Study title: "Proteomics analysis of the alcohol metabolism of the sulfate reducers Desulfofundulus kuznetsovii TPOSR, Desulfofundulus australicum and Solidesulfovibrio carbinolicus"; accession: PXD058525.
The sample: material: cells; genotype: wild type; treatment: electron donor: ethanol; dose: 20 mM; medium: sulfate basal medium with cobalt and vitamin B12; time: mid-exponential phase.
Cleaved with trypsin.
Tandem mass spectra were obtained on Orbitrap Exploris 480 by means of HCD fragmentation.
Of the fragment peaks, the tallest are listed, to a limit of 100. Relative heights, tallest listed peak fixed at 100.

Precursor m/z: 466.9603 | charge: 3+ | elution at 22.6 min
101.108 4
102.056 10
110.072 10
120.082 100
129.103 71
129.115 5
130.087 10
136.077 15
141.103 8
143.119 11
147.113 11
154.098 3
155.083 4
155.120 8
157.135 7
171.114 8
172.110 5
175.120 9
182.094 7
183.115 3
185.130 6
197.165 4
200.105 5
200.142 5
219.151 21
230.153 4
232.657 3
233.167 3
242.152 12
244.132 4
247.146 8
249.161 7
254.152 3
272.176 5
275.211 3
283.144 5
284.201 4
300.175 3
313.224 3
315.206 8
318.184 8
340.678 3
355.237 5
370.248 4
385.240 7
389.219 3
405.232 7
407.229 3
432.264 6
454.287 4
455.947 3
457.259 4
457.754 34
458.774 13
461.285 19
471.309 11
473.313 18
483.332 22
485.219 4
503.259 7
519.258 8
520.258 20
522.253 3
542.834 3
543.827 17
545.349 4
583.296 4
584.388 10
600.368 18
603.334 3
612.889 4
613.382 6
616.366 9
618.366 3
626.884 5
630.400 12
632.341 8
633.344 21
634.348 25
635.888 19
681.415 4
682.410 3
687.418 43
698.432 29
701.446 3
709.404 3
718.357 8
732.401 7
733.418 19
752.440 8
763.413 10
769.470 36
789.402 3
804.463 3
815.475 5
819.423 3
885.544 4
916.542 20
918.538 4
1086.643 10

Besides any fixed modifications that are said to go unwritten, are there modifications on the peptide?
No, none.

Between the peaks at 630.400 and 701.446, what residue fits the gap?
Here the gap is 71.046, a match for alanine (A) with its residue mass of 71.037.

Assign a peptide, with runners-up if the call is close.
KALGLFANLRPAK
Confidence: 99%

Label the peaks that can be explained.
{"a1": 101.108, "Imm-F": 120.082, "y1-H2O": 129.103, "Imm-R": 129.115, "y1-NH3": 130.087, "LG-CO internal": 143.119, "y1": 147.113, "AL-CO internal": 157.135, "LG internal": 171.114, "b2-NH3": 183.115, "AL internal": 185.130, "b2": 200.142, "b5-H2O^2": 233.167, "ALG internal": 242.152, "b3": 313.224, "y3": 315.206, "GLF internal": 318.184, "ALGL internal": 355.237, "b4": 370.248, "y7^2": 385.240, "GLFA internal": 389.219, "y8^2": 458.774, "prec-NH3^3": 461.285, "y4": 471.309, "b5": 483.332, "b10^2": 542.834, "y10^2": 543.827, "y5": 584.388, "y11^2": 600.368, "b6-NH3": 613.382, "b12-NH3^2": 618.366, "b12^2": 626.884, "b6": 630.400, "y12^2": 635.888, "y6-NH3": 681.415, "y6": 698.432, "b7": 701.446, "y7-NH3": 752.440, "y7": 769.470, "b8": 815.475, "y8": 916.542, "y10": 1086.643}

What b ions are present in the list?
b2, b3, b4, b5, b6, b7, b8, b10 and b12.

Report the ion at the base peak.
The ion Imm-F gives the peak at m/z 120.082; it corresponds to the immonium ion of phenylalanine.